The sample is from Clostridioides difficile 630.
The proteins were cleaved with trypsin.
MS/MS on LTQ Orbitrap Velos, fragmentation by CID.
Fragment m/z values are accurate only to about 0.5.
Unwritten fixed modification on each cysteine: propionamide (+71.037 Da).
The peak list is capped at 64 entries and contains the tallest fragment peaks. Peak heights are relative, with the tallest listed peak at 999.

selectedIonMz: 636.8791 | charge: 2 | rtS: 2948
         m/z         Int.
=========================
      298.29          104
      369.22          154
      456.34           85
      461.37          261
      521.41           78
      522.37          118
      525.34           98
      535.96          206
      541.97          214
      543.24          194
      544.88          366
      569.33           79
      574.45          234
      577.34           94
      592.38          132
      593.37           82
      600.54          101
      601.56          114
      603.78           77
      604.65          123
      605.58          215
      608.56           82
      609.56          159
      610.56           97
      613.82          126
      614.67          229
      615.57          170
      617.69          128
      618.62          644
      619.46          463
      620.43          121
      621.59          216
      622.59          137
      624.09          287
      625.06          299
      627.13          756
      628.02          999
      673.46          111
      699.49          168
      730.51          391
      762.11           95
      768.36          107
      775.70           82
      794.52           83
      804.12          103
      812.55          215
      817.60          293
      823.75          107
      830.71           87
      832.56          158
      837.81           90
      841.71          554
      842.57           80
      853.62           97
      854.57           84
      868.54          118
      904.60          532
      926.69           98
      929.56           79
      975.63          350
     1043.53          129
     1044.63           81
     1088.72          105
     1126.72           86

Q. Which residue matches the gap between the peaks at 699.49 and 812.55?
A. The residue matching the gap of 113.06 is leucine or isoleucine (L/I), residue mass 113.08.

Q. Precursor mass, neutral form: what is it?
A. 1271.744 Da. Working: subtract the proton mass 1.00728 from the m/z, then multiply by 2.

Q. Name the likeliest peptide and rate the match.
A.
#1 ALLASSGVLNTVK, probability 99%

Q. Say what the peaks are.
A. y_4 at 461.37; y_5 at 574.45; y_6 at 673.46; y_7 at 730.51; y_8 at 817.60; y_9 at 904.60; y_10 at 975.63; y_11 at 1088.72; y_11++ at 544.88; y_12++ at 601.56; b_3 at 298.29; b_4 at 369.22; b_5 at 456.34; b_7 at 600.54; b_8 at 699.49; b_9 at 812.55; b_10 at 926.69; b_12 at 1126.72; b_6-H2O at 525.34; b_9-H2O at 794.52; prec-H2O++ at 628.02

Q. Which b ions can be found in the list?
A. b3, b4, b5, b7, b8, b9, b10 and b12.

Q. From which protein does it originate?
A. Dihydrolipoyl dehydrogenase (CD630_07230, Q189R5), residues 48 to 60.